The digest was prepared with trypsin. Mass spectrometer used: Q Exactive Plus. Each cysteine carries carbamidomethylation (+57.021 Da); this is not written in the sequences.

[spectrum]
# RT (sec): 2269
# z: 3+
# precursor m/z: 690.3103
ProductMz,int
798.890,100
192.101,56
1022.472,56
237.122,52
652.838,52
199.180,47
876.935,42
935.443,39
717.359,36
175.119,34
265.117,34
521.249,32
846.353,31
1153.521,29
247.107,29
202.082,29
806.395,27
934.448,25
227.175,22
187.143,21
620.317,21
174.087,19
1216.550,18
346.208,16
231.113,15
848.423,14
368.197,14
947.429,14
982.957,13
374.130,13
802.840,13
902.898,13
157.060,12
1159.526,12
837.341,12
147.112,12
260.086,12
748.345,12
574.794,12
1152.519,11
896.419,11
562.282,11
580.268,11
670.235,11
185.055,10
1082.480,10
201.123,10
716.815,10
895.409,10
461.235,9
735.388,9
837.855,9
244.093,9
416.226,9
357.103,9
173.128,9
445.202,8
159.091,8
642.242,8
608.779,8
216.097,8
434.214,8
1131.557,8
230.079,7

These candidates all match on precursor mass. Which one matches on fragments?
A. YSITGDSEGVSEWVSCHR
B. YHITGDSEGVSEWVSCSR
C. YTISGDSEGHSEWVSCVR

C fits best. b and y ions matched: 7 for A, 1 for B and 16 for C.

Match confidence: very likely
Peak annotations: immonium W = 159.091, y1 = 175.119, a2 = 237.122, b2-H2O = 247.107, int SGD = 260.086, b2 = 265.117, y3 = 434.214, y4 = 521.249, y9(2+) = 580.268, y10(2+) = 608.779, y5 = 620.317, y12(2+) = 716.815, y14(2+) = 802.840, y6 = 806.395, y15(2+) = 846.353, y16(2+) = 902.898, y7 = 935.443, y8 = 1022.472, y9 = 1159.526, y10 = 1216.550